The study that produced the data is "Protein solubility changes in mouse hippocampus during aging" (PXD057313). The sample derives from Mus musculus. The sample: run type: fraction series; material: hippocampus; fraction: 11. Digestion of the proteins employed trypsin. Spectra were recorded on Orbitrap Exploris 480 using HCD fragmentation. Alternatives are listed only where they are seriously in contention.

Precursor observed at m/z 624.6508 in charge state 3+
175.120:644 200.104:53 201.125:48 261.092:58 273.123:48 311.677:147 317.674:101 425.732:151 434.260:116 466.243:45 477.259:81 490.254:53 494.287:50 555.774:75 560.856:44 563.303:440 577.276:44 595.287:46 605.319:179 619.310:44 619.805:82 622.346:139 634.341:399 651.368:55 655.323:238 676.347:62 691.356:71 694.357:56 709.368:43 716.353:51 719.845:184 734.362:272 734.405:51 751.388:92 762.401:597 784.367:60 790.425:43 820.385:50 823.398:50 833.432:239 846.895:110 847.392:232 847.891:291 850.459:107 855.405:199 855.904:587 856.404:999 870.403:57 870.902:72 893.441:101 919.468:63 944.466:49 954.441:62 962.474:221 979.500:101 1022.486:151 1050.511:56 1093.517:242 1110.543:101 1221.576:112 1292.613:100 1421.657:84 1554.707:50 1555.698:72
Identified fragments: 175.120 is y1; 494.287 is y3; 622.346 is y4; 311.677 is y4++; 751.388 is y5; 850.459 is y6; 425.732 is y6++; 979.500 is y7; 490.254 is y7++; 1110.543 is y8; 555.774 is y8++; 619.805 is y9++; 655.323 is y10++; 719.845 is y11++; 434.260 is b1; 563.303 is b2; 634.341 is b3; 762.401 is b4; 893.441 is b5; 1022.486 is b6; 477.259 is y3-NH3; 605.319 is y4-NH3; 734.362 is y5-NH3; 833.432 is y6-NH3; 962.474 is y7-NH3; 1093.517 is y8-NH3; 1221.576 is y9-NH3; 1292.613 is y10-NH3; 1421.657 is y11-NH3; 734.405 is a4; 200.104 is internal AQ; 261.092 is internal ME; 577.276 is internal EQYR
Best hit: [+304.2071]-EEAQMEVEQYRR, 0.99
Elemental formula: C72[13C]7H127N21[15N]2O27S
Theoretical neutral mass: 1870.9168 Da
Precursor error: +7.3 ppm
Bond coverage: 10 of 11
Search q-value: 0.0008
Protein's organism: Mus musculus
Measured neutral mass: 1870.931 Da
Residues the ladder does not order: Y10-R11